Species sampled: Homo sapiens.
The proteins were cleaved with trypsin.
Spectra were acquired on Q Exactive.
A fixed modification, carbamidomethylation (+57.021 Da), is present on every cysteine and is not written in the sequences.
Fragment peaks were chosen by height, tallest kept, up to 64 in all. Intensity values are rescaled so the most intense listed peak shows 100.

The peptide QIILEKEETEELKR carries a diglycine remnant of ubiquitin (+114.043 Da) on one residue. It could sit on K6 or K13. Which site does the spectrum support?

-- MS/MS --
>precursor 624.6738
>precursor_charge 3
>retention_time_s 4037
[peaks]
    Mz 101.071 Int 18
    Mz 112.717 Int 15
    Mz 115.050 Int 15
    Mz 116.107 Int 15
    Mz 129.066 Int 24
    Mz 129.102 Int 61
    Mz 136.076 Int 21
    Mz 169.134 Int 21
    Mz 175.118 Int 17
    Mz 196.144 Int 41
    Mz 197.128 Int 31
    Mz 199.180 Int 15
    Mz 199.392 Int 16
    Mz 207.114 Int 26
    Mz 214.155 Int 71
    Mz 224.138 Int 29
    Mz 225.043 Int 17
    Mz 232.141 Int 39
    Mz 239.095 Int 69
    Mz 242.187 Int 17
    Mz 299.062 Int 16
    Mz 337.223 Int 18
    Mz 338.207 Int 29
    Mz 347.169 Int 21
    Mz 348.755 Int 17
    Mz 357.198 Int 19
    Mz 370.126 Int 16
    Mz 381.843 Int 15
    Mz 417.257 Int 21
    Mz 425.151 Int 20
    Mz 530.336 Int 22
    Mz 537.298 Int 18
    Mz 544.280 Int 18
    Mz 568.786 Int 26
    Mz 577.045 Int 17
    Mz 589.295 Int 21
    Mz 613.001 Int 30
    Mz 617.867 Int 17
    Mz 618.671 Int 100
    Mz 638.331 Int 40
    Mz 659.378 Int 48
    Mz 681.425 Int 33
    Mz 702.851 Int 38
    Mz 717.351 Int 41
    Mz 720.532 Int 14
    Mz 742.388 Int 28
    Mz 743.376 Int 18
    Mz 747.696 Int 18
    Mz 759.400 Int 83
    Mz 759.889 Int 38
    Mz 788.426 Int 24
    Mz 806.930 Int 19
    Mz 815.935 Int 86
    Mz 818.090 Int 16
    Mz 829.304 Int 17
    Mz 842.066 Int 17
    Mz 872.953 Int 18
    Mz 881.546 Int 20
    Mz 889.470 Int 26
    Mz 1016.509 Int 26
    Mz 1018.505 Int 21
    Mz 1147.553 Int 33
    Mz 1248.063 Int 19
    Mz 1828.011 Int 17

y(4) at 659.378, y(6) at 889.470 and y(8) at 1147.553 can be matched with the modification on K13, but not with it on K6. Site = K13; peptide = QIILEKEETEELK[+114.0429]R.

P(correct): 0.99
Matched peaks: 175.118 [y(1)]; 417.257 [y(2)]; 530.336 [y(3)]; 659.378 [y(4)]; 788.426 [y(5)]; 889.470 [y(6)]; 1018.505 [y(7)]; 1147.553 [y(8)]; 638.331 [y(9)^2]; 702.851 [y(10)^2]; 759.400 [y(11)^2]; 815.935 [y(12)^2]; 806.930 [y(12)-H2O^2]; 224.138 [b(2)-H2O]; 337.223 [b(3)-H2O]; 338.207 [b(3)-NH3]; 101.071 [a(1)]; 214.155 [a(2)]; 618.671 [prec-H2O^3]